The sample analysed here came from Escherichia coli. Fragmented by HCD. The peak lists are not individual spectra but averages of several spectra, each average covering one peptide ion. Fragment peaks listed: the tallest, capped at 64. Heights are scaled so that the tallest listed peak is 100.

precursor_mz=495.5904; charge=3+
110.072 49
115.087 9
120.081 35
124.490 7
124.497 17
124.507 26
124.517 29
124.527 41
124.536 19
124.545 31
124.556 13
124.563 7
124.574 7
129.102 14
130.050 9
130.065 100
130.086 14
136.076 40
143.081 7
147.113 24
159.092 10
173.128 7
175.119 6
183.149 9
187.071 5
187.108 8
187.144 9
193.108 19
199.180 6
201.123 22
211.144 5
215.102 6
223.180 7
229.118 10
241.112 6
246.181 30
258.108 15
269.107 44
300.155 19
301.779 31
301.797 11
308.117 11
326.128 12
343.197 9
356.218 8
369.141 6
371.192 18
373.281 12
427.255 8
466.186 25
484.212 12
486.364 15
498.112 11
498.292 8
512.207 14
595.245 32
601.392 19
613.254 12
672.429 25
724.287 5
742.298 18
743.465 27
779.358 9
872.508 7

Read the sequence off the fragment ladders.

Charge 3+ and m/z 495.5904 put the neutral mass of the precursor at 1483.749 Da.

y ions, from the C-terminus, starting at water plus a proton (19.018):
y1 147.113: +128.095 = K
y2 246.181: +99.068 = V
y3 373.281: +127.100 = L/I(+14.02)
y4 486.364: +113.083 = L/I
y5 601.392: +115.028 = D
y6 672.429: +71.037 = A
y7 743.465: +71.036 = A
y8 872.508: +129.043 = E
From the final y ion to the full peptide (MH+): 612.25 = unidentified residues

The b ions, taken from the N-terminus, build up from a proton (1.007):
b2 269.107: +268.100 = a gap that may be H + M (this step gives no order)
b3 326.128: +57.021 = G
b4 512.207: +186.079 = W
b5 613.254: +101.047 = T
b6 742.298: +129.044 = E

These steps get as far as [268.100]GWTEAADLL(+14.02)VK, leaving the gaps open. Leu and Ile weigh the same, so both are written L.

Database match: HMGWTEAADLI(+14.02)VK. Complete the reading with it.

The gap of 268.100 is HM, calculated 268.099.
Peptide mass: 1483.749 Da (calculated).

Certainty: very high, 99%
Peak annotations:
110.072	immonium H
129.102	y1-H2O
130.086	y1-NH3
147.113	y1
159.092	immonium W
187.144	y3++
241.112	a2
246.181	y2
258.108	int. AAD
269.107	b2
300.155	int. ADL
308.117	b3-H2O
326.128	b3
356.218	int. DLI(+14.02)
371.192	int. AADL
373.281	y3
427.255	int. ADLI(+14.02)
484.212	a4
486.364	y4
512.207	b4
595.245	b5-H2O
601.392	y5
613.254	b5
672.429	y6
724.287	b6-H2O
742.298	b6
743.465	y7
872.508	y8